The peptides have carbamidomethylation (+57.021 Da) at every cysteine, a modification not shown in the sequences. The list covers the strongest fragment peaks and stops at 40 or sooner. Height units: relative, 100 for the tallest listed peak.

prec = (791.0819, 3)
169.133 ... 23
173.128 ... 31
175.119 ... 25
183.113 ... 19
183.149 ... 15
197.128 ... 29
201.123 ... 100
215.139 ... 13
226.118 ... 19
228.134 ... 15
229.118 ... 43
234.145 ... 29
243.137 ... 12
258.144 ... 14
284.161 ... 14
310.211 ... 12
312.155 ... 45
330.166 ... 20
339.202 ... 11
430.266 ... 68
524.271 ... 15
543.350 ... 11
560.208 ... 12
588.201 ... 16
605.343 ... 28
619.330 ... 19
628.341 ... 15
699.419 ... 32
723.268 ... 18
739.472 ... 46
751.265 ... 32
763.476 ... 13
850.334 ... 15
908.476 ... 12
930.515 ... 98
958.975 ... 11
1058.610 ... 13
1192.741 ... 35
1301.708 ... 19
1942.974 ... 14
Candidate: LNKVEEDLEGWKPTITELEK - very likely, 90%
Modifications: none; Formula: C106H171N25O36; Monoisotopic mass: 2370.2319 Da; Share of listed intensity explained: 21%; Cleavages seen: 6 of 19; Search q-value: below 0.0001; Source protein: Putative alpha-actinin (A0A3Q0KE94); Stretches of unproven order: L1-N2, K3-V4, E5-E9, G10-W11, P13-I15, T16-K20
Fragment assignments: y8 at 930.515, y11 at 1301.708, y5 at 619.330, b2 at 228.134, y2-H2O at 258.144, b5-NH3^2+ at 284.161, y9 at 1058.610, y16^2+ at 958.975, b3-NH3 at 339.202
Probable co-eluting peptide: DLTVGYDDHYPDLKPVLPVSK (3+, m/z 791.08): b2 at 229.118, y2 at 234.145, b3 at 330.166, y4 at 430.266, y5 at 543.350, y7 at 739.472

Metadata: The sample comes from Schistosoma mansoni. The sample: material: male posterior third (back end); time: adult, 45 days after mouse infection; sex: male. The sample was digested using trypsin.